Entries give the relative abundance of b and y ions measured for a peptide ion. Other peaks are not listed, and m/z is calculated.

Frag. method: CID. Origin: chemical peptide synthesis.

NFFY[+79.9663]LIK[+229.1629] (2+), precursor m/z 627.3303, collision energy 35
262.119,0.080 b2
376.276,1.000 y1
409.187,0.150 b3
489.360,0.350 y2
496.775,0.730 y5²⁺
570.309,0.060 y6²⁺
602.444,0.370 y3
652.217,0.120 b4
765.301,0.180 b5
845.474,0.300 y4
878.385,0.170 b6
992.542,0.090 y5

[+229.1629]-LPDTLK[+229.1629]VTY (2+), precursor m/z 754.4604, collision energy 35
343.254,0.500 b1
440.307,0.010 b2
555.334,0.520 b3
563.865,0.280 b6²⁺
583.337,0.050 y8²⁺
613.400,0.340 b7²⁺
656.382,0.040 b4
663.924,0.340 b8²⁺
739.455,0.070 y4
769.466,0.020 b5
852.539,0.030 y5
953.587,0.550 y6
1068.614,0.030 y7
1165.667,1.000 y8

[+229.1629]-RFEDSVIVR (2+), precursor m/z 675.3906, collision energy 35
274.187,0.010 y2
344.703,0.090 y6²⁺
386.271,0.070 b1
387.271,0.030 y3
389.208,0.050 b4²⁺
432.724,0.020 b5²⁺
482.258,0.060 b6²⁺
482.759,0.030 y8²⁺
486.340,0.030 y4
533.340,0.020 b2
538.801,0.180 b7²⁺
573.372,1.000 y5
588.335,0.140 b8²⁺
662.382,0.100 b3
688.399,0.110 y6
777.409,0.890 b4
817.441,0.020 y7
864.441,0.020 b5
963.510,0.060 b6
964.510,0.180 y8
1076.594,0.100 b7
1175.662,0.180 b8